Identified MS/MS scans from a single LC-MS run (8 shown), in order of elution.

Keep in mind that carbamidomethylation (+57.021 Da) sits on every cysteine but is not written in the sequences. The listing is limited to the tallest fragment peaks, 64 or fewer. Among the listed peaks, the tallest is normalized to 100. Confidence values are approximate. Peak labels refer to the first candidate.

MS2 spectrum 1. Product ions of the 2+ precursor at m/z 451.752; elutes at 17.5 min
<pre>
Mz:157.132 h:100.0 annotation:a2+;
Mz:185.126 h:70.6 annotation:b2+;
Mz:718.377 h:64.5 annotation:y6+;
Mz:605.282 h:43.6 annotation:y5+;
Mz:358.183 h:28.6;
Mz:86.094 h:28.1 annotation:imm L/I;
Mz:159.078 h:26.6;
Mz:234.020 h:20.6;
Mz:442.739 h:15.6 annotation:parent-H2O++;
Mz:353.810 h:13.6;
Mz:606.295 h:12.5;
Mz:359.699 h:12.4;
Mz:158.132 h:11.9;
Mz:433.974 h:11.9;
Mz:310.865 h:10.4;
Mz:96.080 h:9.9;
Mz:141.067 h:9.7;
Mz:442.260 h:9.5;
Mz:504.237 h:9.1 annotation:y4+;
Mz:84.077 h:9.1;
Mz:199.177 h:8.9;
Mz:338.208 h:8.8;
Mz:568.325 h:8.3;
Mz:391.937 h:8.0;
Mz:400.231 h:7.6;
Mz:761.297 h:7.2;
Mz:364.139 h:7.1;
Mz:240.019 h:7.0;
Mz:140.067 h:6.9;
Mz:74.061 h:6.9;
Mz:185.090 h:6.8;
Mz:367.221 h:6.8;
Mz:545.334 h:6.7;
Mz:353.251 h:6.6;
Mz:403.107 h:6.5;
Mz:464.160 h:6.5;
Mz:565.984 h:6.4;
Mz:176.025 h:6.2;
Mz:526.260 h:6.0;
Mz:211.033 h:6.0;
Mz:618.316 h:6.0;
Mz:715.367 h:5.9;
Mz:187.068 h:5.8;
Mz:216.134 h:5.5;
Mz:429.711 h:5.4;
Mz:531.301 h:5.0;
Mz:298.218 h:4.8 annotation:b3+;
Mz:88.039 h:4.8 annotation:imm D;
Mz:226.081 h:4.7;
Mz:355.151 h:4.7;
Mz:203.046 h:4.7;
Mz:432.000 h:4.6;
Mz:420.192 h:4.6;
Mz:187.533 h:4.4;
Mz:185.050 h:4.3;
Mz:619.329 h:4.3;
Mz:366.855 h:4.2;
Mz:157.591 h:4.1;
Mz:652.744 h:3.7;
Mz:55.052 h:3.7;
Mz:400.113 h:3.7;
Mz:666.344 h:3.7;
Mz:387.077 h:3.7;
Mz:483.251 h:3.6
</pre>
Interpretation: AILTDQNK (very likely, 85%)
Intensity explained: 44%
Bond coverage: 3 of 7
Precursor neutral mass: 901.489 Da

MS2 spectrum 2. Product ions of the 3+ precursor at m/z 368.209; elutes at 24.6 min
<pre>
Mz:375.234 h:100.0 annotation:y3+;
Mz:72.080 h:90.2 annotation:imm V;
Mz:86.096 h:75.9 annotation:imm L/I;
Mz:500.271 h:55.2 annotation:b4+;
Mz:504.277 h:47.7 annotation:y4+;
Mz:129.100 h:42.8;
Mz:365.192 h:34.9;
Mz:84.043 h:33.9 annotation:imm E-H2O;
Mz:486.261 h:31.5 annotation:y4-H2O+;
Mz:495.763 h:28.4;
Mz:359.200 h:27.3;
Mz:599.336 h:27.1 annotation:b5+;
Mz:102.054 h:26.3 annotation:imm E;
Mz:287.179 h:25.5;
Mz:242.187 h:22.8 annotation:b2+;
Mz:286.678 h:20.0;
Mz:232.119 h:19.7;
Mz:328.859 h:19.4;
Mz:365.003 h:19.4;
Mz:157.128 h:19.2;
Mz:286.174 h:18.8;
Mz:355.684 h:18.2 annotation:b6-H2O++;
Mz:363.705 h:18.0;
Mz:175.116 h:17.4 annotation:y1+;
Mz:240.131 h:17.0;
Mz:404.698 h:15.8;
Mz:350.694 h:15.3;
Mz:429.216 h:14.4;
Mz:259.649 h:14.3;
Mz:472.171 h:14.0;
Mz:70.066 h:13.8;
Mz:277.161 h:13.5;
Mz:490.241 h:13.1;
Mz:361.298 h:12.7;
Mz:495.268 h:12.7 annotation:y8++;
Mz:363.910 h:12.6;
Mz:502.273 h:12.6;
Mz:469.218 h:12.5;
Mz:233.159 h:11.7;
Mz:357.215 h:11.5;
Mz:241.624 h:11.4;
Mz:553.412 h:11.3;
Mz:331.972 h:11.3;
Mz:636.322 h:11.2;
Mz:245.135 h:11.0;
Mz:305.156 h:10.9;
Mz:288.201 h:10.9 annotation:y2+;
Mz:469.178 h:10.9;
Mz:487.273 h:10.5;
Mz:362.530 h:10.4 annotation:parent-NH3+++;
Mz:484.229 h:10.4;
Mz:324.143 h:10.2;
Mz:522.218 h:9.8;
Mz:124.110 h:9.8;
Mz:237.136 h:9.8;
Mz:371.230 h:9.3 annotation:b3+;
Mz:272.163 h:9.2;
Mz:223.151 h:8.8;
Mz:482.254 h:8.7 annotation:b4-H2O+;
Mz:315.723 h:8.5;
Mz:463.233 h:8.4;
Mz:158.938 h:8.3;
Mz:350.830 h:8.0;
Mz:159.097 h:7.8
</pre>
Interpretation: LKEEVESIR (near certain, 99%)
Intensity explained: 46%
Bond coverage: 8 of 8
Precursor neutral mass: 1101.605 Da

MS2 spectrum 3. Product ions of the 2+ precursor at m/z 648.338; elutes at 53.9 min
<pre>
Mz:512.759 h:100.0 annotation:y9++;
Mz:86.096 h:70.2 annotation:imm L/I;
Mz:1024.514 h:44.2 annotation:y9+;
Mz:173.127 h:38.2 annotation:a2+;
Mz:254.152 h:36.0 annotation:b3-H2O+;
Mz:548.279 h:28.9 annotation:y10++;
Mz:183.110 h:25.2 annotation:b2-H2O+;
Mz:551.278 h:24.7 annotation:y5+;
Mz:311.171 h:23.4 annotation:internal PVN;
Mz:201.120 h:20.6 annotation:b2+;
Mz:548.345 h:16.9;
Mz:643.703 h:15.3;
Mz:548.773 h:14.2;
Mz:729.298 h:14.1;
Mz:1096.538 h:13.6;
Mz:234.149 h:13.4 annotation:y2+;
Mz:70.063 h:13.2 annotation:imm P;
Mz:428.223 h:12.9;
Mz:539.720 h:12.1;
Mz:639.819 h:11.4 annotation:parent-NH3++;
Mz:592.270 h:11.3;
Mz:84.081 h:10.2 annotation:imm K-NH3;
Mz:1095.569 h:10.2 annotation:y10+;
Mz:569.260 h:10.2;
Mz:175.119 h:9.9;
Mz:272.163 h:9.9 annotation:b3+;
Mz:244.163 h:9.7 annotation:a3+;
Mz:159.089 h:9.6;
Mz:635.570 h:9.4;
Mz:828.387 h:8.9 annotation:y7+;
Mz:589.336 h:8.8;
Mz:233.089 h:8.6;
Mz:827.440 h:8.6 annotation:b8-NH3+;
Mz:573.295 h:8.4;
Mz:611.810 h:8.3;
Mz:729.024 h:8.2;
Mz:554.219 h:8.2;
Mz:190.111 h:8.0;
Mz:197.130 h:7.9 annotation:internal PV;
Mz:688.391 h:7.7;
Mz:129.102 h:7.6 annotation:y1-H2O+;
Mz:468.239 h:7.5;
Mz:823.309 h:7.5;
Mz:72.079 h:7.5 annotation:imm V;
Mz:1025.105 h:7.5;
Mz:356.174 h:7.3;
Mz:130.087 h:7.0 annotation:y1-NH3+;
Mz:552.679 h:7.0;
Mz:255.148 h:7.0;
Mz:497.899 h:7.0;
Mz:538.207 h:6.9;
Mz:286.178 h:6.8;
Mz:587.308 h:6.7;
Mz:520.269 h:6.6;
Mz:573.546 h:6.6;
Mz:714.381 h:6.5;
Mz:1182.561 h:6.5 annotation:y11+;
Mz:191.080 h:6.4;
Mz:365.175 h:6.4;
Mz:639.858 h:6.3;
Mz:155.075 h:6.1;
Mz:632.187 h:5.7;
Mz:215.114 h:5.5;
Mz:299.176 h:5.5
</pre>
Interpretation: LSAPVNYVSMSK (near certain, 99%)
Intensity explained: 61%
Bond coverage: 6 of 11
Precursor neutral mass: 1294.661 Da

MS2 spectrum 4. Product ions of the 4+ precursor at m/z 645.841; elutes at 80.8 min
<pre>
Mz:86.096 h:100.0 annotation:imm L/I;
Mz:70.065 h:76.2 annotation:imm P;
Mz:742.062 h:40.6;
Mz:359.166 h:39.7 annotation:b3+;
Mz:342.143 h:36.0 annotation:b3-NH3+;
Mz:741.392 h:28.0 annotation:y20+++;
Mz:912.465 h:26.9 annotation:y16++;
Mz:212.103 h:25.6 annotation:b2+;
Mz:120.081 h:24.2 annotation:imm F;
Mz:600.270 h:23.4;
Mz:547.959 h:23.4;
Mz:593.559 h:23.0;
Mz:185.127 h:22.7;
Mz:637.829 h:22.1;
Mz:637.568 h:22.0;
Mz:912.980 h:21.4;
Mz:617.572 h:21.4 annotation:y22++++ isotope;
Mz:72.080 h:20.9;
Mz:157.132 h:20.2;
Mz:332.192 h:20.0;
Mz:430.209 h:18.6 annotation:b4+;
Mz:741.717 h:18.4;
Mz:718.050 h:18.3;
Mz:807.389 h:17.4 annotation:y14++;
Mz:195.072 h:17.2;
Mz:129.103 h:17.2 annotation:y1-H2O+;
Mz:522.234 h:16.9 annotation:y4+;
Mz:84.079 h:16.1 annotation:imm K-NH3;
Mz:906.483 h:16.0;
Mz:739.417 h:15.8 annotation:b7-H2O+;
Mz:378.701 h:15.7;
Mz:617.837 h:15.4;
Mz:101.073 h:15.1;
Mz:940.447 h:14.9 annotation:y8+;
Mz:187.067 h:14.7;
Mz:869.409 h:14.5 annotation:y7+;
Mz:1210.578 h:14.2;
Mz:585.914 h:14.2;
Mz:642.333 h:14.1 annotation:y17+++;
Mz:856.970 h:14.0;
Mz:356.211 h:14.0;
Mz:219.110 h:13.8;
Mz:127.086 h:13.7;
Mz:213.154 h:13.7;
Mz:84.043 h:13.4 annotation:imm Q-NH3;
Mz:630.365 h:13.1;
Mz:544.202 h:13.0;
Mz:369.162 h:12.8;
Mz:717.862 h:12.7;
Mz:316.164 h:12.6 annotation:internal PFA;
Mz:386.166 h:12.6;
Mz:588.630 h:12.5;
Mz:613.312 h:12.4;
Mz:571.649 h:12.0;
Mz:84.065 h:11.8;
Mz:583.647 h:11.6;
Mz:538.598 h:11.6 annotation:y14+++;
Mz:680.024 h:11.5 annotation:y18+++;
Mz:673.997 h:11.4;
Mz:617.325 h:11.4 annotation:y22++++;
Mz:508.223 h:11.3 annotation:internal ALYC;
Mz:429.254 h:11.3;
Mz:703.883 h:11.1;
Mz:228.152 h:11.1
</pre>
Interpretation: NPFAIITPLHASHIQAALYCSQK (very likely, 90%)
Intensity explained: 48%
Bond coverage: 11 of 22
Precursor neutral mass: 2579.335 Da

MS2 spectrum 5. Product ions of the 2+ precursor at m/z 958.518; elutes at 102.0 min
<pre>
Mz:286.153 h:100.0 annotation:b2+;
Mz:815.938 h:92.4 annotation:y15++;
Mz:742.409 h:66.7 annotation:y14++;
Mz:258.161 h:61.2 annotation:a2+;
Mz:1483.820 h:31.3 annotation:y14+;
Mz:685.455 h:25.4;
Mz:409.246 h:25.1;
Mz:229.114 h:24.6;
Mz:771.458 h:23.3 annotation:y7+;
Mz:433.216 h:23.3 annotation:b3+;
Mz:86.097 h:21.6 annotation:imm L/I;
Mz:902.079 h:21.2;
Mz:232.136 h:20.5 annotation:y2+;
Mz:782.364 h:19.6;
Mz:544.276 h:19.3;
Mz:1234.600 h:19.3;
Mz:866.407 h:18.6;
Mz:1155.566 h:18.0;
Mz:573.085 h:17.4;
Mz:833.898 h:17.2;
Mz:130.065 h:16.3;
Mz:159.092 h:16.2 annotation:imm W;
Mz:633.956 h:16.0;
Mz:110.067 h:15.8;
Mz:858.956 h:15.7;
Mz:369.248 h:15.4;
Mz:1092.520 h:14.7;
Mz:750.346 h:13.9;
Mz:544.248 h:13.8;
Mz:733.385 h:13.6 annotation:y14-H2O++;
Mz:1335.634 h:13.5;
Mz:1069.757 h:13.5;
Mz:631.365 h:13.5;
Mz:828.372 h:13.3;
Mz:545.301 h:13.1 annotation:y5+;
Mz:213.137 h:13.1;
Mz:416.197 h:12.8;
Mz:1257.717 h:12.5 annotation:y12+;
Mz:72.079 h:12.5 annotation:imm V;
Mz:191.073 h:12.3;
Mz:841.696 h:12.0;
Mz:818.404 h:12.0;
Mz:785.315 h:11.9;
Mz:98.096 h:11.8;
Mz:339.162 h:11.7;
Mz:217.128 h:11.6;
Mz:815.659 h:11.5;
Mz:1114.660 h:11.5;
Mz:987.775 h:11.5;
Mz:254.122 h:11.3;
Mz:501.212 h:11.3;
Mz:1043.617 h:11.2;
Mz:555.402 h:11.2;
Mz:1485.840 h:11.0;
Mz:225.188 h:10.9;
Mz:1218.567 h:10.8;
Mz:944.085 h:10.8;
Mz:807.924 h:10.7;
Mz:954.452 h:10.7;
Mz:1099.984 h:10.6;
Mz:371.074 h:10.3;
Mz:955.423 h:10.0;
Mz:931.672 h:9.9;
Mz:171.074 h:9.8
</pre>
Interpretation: WVFPETNTGIIILAEGR (very likely, 90%)
Intensity explained: 42%
Bond coverage: 6 of 16
Precursor neutral mass: 1915.021 Da

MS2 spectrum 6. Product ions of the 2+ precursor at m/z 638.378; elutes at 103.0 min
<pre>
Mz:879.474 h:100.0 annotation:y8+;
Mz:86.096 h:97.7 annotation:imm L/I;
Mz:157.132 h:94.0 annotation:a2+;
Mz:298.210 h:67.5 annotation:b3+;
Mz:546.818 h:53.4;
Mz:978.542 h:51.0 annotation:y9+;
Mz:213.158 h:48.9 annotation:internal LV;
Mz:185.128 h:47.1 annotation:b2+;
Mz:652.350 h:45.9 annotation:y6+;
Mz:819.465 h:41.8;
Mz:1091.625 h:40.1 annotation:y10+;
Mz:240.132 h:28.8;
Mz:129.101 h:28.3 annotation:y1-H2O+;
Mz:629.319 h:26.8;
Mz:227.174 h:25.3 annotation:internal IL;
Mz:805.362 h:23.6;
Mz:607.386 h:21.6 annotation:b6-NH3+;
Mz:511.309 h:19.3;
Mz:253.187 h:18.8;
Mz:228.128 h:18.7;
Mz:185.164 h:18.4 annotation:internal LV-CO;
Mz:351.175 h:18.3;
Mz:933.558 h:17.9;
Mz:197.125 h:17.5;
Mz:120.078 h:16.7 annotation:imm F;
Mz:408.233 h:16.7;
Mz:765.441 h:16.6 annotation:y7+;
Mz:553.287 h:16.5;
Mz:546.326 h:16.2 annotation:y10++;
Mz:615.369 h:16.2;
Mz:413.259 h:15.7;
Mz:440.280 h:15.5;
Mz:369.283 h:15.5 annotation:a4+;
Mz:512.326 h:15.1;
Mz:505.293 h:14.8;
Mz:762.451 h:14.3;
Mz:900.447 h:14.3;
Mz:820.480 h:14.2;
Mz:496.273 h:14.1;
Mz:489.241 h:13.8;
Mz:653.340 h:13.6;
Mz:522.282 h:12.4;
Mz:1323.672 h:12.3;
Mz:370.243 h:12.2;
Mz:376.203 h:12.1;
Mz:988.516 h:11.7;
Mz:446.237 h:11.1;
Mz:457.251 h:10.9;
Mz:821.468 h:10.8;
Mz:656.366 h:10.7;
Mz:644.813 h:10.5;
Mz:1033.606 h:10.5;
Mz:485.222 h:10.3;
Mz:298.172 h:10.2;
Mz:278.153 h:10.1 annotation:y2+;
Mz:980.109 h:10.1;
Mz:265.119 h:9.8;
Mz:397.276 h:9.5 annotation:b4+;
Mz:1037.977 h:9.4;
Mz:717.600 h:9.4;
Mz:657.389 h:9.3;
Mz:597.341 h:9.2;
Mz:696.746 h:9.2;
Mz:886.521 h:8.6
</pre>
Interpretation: AILVNIFGGIMK (near certain, 99%)
Intensity explained: 52%
Bond coverage: 6 of 11
Precursor neutral mass: 1274.741 Da

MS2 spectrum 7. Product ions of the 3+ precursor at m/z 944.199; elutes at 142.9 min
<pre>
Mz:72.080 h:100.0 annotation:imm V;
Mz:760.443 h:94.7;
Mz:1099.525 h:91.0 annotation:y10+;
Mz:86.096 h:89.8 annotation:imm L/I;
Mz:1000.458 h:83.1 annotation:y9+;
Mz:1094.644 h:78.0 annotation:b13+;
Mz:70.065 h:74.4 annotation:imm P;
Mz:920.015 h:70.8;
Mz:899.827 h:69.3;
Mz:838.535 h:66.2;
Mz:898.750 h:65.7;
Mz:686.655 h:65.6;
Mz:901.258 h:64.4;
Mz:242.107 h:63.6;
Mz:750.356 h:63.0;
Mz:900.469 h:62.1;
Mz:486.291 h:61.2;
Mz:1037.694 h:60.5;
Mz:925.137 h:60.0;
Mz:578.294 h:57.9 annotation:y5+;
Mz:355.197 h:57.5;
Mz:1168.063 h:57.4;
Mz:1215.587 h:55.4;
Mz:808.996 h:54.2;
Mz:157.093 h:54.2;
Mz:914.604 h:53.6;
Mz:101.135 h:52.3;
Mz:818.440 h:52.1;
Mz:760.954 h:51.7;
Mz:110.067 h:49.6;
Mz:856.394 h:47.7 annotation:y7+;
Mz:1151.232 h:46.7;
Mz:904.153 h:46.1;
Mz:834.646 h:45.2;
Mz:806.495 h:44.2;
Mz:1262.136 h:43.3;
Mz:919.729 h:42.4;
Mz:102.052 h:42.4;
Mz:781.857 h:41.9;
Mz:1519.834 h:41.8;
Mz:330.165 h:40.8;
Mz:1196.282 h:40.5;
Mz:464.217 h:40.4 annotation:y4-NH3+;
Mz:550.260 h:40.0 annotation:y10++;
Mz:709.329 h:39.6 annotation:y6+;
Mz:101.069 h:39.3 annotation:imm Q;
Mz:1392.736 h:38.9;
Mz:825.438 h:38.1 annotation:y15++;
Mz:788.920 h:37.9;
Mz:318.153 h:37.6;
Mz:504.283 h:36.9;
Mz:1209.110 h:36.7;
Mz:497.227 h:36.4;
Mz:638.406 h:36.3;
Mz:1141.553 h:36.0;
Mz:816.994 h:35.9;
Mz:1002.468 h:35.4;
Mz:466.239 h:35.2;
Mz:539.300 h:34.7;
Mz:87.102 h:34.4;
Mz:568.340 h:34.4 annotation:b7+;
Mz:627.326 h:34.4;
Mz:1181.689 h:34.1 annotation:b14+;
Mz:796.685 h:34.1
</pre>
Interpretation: VIGGGIAGLLTAASPIQIVVGSFMPNGYK (very likely, 90%)
Intensity explained: 27%
Bond coverage: 8 of 28
Precursor neutral mass: 2829.575 Da

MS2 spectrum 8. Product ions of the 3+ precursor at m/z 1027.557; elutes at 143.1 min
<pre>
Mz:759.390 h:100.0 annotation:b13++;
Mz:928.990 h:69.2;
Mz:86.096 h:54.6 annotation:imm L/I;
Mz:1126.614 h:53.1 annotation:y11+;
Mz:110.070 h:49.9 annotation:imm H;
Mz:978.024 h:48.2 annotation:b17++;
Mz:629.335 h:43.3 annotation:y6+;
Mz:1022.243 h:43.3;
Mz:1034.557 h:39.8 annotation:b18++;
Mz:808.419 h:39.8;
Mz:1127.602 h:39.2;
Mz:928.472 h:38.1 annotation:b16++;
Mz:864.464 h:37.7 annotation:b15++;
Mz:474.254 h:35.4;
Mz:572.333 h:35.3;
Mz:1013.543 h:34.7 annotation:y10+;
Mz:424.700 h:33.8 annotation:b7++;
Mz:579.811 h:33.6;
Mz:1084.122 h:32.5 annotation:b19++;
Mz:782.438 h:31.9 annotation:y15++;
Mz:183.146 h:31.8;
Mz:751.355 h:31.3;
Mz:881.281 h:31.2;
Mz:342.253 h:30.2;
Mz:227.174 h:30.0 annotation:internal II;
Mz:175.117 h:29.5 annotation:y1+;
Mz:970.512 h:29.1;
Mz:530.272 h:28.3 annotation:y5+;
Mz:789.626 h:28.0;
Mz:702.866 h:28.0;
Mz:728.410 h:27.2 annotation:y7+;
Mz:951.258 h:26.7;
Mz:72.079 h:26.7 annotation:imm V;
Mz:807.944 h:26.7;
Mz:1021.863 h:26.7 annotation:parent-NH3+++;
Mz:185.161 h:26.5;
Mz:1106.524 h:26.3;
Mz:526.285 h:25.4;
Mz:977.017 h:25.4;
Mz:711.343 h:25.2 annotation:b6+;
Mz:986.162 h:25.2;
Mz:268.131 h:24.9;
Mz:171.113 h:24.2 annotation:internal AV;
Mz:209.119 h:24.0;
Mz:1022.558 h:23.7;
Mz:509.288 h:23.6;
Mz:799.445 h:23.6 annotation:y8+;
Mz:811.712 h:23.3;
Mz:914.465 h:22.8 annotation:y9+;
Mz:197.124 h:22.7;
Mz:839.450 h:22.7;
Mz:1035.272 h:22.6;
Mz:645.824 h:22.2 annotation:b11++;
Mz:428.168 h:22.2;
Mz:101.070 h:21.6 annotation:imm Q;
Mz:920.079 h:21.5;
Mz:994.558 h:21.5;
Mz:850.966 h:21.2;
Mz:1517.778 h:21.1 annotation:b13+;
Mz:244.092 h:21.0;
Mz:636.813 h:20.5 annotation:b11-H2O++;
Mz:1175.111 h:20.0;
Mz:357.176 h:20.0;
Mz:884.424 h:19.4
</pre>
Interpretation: HAM[+15.9949]EIIHLLTDLNPIQVIVDAVVNSGPR (near certain, 98%)
Intensity explained: 48%
Bond coverage: 14 of 27
Precursor neutral mass: 3079.649 Da

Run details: The sample derives from Morus alba. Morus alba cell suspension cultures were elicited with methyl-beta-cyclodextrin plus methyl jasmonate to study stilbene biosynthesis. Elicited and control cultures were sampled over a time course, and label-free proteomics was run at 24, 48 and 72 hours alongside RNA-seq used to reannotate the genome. The sample: material: suspension culture cells; extract: total protein, phenol extraction, tryptic digest. The protein sample was treated with trypsin for digestion. Spectra were acquired by CID fragmentation; the instrument was 6550 iFunnel Q-TOF LC/MS.